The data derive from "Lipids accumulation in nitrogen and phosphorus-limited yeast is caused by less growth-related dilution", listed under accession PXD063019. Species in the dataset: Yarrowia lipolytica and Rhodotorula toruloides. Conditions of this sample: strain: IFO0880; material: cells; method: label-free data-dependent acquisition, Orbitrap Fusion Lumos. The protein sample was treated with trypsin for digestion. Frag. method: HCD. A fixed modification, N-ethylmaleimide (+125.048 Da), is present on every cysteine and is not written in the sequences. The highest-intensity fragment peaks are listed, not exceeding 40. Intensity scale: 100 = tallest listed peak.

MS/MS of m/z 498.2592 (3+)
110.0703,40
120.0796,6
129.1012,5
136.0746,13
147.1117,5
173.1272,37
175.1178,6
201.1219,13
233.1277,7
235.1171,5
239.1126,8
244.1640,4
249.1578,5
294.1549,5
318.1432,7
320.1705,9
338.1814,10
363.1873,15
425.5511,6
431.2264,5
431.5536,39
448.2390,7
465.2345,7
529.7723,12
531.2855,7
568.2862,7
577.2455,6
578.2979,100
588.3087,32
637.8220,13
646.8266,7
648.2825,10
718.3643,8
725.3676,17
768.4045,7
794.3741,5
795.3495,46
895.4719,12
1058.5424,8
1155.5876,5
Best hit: VTHPYGLHGGELGR (confidence 99%)
Modified residues: none; Calculated monoisotopic mass: 1491.7583 Da; Error: -1.7 ppm; Matched intensity: 79%; Bond coverage: 9 of 13; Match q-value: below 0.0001; Observed mass: 1491.756 Da; Termini: one end was not made by the enzyme
Labelled peaks:
Imm-H 110.0703
Imm-Y 136.0746
a2+ 173.1272
y1+ 175.1178
b2+ 201.1219
internal HP 235.1171
internal TH 239.1126
internal PYG 318.1432
b3-H2O+ 320.1705
b3+ 338.1814
y7++ 363.1873
internal PYGL 431.2264
y12+++ 431.5536
y9++ 448.2390
y13+++ 465.2345
y10++ 529.7723
y5+ 531.2855
internal PYGLH 568.2862
y11++ 578.2979
y6+ 588.3087
y12-H2O++ 637.8220
y12++ 646.8266
y7+ 725.3676
b7+ 768.4045
y9+ 895.4719
y10+ 1058.5424
y11+ 1155.5876